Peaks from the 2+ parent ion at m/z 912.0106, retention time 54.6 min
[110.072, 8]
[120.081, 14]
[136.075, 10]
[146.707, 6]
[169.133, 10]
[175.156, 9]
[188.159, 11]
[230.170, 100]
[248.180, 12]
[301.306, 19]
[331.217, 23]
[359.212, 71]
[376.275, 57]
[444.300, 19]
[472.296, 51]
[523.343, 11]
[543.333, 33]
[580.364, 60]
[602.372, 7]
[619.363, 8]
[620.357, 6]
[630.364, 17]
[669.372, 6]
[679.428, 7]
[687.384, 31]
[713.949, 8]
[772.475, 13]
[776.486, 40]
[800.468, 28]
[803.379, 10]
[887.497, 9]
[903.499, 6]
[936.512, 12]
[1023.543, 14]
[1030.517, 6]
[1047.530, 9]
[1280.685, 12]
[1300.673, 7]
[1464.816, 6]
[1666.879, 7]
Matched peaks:
376.275  y1 +K(+229.16)
523.343  y2 +F
580.364  y3 +G
679.428  y4 +V
776.486  y5 +P
936.512  y6 +C(+57.02)
1023.543  y7 +S
1280.685  y10 +SGL
1464.816  y12 +LA
359.212  b1 +(+229.16)-E
472.296  b2 +L
543.333  b3 +A
630.364  b4 +S
687.384  b5 +G
800.468  b6 +L
887.497  b7 +S
1047.530  b8 +C(+57.02)
1300.673  b11 +PVG
669.372  b5-H2O
331.217  a1
444.300  a2
602.372  a4
772.475  a6
903.499  precursor-NH3(2+)
120.081  immonium F
230.170  cleaved tag
Putative peptide: (+229.16)-ELASGLSC(+57.02)PVGFK(+229.16)
Match probability: 0.99
Next best: nothing close
Mods: a TMT 6/10/11-plex tag on the N-terminus, carbamidomethylation on C8 and a TMT 6/10/11-plex tag on K13 | Error: +0.1 ppm

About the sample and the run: The digestion used trypsin.